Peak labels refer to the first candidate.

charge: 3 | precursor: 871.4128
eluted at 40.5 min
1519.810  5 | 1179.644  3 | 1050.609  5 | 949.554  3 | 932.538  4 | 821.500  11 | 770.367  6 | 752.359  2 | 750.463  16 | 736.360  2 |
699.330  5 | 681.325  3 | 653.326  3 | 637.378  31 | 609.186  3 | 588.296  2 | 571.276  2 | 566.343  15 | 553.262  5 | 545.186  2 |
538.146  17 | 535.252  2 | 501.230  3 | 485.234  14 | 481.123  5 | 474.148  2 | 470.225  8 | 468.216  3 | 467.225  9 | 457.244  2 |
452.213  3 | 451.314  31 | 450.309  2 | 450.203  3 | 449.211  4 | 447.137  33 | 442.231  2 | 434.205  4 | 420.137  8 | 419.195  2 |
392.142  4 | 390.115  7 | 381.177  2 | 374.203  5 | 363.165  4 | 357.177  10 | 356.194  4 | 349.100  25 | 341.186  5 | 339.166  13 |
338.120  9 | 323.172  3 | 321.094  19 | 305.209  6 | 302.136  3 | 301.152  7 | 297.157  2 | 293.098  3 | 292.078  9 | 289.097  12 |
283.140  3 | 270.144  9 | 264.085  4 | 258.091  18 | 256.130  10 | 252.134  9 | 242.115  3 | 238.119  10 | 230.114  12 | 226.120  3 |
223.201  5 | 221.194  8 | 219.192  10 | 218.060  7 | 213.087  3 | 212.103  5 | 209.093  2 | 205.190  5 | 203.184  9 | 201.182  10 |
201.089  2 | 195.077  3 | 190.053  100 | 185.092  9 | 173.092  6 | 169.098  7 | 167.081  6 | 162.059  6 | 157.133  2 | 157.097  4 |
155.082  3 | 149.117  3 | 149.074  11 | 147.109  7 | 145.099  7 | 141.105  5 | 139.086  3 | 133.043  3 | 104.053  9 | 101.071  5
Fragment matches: 190.05 b1; 451.31 y1; 637.38 y3; 349.10 int(MC[+57.0215]G); 321.09 b2; 538.15 b4; 750.46 y4; 566.34 y2; 485.23 int(PSATQ); 289.10 int(C[+57.0215]GA); 821.50 y5; 256.13 int(APS); 238.12 int(APS-H2O); 357.18 int(PSAT); 270.14 int(PAT); 252.13 int(PAT-H2O); 104.05 immonium M; 420.14 int(MC[+57.0215]GA); 470.23 int(PATAE); 301.15 int(ATQ); 162.06 a1; 305.21 tag ion; 1050.61 y7; 1519.81 y12; 101.07 immonium Q; 481.12 b3; 932.54 y6-NH3; 133.04 immonium C(cam); 293.10 a2; 609.19 b5; 302.14 int(TAE); 1179.64 y8; 949.55 y6; 283.14 int(ATQ-H2O); 226.12 int(GAP); 545.19 b5-CH4SO; 297.16 int(QPA); 474.15 b4-CH4SO
Peptide: [+42.0106]-M[+15.9949]MC[+57.0215]GAPSATQPATAETQAIADK[+304.2054]
Confidence in the match: highly likely, 90%
Alternatives: [+42.0106]-MM[+15.9949]C[+57.0215]GAPSATQPATAETQAIADK[+304.2054] [less likely, 5%]
These differ only in where the modification sits.
Error: -2.6 ppm
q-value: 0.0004

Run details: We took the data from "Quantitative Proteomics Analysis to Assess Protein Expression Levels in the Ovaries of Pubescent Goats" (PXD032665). This sample is of Capra hircus origin. Experimental condition: strain: Anhui white goat; material: ovary; itraq mix: prepubertal and pubertal ovaries. Proteolytic enzyme: trypsin. Recorded on Q Exactive HF.